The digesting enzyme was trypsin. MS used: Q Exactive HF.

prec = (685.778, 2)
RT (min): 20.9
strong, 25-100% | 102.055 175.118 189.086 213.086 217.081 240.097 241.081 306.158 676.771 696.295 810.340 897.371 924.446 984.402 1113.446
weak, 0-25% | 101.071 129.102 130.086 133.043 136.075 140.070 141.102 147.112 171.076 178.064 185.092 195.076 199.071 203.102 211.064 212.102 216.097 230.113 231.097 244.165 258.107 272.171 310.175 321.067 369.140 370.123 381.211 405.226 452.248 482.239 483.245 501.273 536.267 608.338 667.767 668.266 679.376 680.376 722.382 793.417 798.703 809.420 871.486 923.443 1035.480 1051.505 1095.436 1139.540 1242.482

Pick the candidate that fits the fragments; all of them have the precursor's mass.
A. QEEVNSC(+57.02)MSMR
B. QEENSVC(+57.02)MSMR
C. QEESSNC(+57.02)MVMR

The answer is QEESSNC(+57.02)MVMR, option C. Ion types: b and y; matched: 6 for A, 6 for B and 11 for C.

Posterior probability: 0.99
Peak annotations: 175.118 -> y1, 306.158 -> y2, 405.226 -> y3, 536.267 -> y4, 696.295 -> y5, 810.340 -> y6, 897.371 -> y7, 984.402 -> y8, 1113.446 -> y9, 1242.482 -> y10, 258.107 -> b2, 1095.436 -> y9-H2O, 240.097 -> b2-H2O, 241.081 -> b2-NH3, 369.140 -> b3-H2O, 370.123 -> b3-NH3, 101.071 -> a1, 230.113 -> a2, 676.771 -> parent-H2O++, 189.086 -> internal ES-CO, 199.071 -> internal ES-H2O, 217.081 -> internal ES, 102.055 -> imm E, 133.043 -> imm C(cam)
Probable co-eluting peptide: ETSQDEAGVAAYK, 2+, precursor 684.82. Ions: 147.112 -> y1, 231.097 -> b2, 310.175 -> y2, 381.211 -> y3, 452.248 -> y4, 608.338 -> y6, 679.376 -> y7, 923.443 -> y9, 1051.505 -> y10